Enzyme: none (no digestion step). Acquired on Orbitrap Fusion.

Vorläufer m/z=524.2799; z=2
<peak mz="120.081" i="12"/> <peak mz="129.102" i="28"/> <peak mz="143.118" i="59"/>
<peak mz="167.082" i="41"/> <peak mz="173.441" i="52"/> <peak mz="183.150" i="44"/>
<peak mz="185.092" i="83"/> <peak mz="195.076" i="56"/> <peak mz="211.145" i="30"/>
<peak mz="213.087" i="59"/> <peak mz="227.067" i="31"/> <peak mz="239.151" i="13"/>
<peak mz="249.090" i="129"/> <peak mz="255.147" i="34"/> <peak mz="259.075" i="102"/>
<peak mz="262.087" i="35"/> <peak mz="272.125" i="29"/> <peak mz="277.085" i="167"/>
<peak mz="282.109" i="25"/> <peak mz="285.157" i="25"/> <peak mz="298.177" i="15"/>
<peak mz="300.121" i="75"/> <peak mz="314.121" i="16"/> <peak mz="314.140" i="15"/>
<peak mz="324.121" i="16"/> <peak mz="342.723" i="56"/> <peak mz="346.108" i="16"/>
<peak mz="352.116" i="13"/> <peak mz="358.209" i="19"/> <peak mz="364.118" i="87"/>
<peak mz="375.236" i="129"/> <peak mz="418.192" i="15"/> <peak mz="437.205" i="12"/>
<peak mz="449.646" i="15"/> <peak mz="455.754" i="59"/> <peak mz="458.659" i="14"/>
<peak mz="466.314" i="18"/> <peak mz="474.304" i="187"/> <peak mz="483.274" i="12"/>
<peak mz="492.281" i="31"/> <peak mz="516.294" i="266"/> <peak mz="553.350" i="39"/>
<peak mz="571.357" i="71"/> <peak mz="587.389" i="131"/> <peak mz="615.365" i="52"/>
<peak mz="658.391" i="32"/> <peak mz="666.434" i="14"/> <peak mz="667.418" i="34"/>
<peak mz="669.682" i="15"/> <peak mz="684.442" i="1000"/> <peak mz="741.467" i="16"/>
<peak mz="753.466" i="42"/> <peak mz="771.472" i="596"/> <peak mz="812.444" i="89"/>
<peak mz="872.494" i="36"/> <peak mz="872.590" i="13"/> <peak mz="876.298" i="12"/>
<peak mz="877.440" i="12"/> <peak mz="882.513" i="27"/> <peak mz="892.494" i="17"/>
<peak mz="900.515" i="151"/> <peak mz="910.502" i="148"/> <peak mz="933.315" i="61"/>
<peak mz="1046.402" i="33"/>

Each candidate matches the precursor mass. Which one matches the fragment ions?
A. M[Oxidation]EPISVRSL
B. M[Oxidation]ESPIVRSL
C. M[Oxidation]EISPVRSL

The answer is B.

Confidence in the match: secure
Matched peaks: 167.08 internal-SP-H2O; 183.15 internal-PI-CO; 185.09 internal-SP; 211.15 internal-PI; 213.09 b2-CH4SO; 249.09 a2; 259.08 b2-H2O; 277.09 b2; 298.18 internal-SPI; 300.12 b3-CH4SO; 342.72 y6²⁺; 346.11 b3-H2O; 358.21 y3-NH3; 364.12 b3; 375.24 y3; 466.31 internal-PIVR; 474.30 y4; 492.28 precursor-CH4SO²⁺; 553.35 internal-PIVRS; 587.39 y5; 666.43 y6-H2O; 667.42 y6-NH3; 684.44 y6; 753.47 y7-H2O; 771.47 y7; 882.51 y8-H2O; 900.52 y8